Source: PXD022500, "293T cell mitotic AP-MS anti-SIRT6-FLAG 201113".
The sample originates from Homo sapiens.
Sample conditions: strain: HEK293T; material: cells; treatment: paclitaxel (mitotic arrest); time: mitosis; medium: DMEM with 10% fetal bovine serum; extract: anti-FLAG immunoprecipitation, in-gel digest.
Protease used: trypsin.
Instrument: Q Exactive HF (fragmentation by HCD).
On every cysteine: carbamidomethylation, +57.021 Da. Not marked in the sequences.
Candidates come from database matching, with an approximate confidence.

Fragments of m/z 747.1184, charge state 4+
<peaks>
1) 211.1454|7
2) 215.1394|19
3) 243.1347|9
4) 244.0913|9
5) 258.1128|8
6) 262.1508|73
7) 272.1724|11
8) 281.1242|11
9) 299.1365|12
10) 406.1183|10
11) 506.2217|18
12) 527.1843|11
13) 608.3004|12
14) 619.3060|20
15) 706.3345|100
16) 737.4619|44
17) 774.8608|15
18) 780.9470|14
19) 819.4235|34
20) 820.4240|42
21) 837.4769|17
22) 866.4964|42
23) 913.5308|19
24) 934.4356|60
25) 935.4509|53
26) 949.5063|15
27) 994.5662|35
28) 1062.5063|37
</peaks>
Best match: LESYVKEVFGSSLPSNWQDISLEDSR
Confidence: 0.90
Molecular formula: C132H201N33O46
Precursor error: +1.4 ppm
Intensity explained: 46%
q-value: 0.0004
Protein: Large ribosomal subunit protein mL50 (MRPL50, Q8N5N7)
Position in protein: 70-95
Organism: Homo sapiens
Residues whose order the peaks leave open: L1-E2, S3-W17, Q18-D19, E23-D24, S25-R26
Ions assigned: LP internal at 211.15, a2 at 215.14, b2 at 243.13, QD internal at 244.09, y2 at 262.15, PSN-H2O internal at 281.12, PSN internal at 299.14, y4 at 506.22, y5 at 619.31, y6 at 706.33, y7 at 819.42, y9 at 1062.51